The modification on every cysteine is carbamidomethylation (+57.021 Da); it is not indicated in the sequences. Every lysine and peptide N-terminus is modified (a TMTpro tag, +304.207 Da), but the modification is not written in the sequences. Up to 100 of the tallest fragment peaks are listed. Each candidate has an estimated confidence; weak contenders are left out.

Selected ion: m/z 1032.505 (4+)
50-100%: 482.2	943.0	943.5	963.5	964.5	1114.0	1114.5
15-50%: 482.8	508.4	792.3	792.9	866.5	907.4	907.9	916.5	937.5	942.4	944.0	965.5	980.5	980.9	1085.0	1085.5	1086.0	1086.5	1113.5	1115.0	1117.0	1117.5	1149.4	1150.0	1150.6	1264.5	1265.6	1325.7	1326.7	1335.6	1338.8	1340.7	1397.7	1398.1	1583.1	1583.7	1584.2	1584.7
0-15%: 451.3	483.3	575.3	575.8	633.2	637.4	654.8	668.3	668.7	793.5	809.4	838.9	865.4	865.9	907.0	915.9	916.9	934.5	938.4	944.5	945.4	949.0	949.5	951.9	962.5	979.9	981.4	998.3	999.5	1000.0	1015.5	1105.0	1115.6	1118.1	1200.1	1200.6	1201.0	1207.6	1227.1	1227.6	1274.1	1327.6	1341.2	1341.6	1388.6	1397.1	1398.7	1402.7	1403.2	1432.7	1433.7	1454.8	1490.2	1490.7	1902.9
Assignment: LDEAGFTTSVQEFTAGGDTGYNLIADWPGGDEGK
Certainty: confident
Next best: none close
Elemental formula: C170[13C]14H274N40[15N]4O63
Bonds covered: 15 of 33
Observed mass: 4125.991 Da
Annotation:
m/z 451.3: y_1
m/z 508.4: y_2
m/z 637.4: y_3
m/z 809.4: y_5
m/z 866.5: y_6
m/z 963.5: y_7
m/z 482.2: y_7^2+
m/z 575.3: y_8^2+
m/z 1264.5: y_9
m/z 1335.6: y_10
m/z 668.3: y_10^2+
m/z 1085.0: y_18^2+
m/z 1114.0: y_19^2+
m/z 1149.4: y_20^2+
m/z 1200.1: y_21^2+
m/z 937.5: b_6
m/z 1325.7: b_10
m/z 951.9: b_15^2+
m/z 1432.7: b_25^2+
m/z 1583.1: b_27^2+
m/z 938.4: b_6 isotope
m/z 964.5: y_7 isotope
m/z 1265.6: y_9 isotope

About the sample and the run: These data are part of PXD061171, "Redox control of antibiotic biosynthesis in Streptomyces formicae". Sample: Streptomyces formicae. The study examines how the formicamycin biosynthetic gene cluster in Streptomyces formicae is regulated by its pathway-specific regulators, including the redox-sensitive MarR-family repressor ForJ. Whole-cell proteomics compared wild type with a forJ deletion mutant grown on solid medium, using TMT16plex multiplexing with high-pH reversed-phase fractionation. Peptides were generated by digestion with trypsin. The fragmentation method was CID, and the measurements were made on Orbitrap Eclipse. The fragment scans are low resolution (about ±0.5 m/z).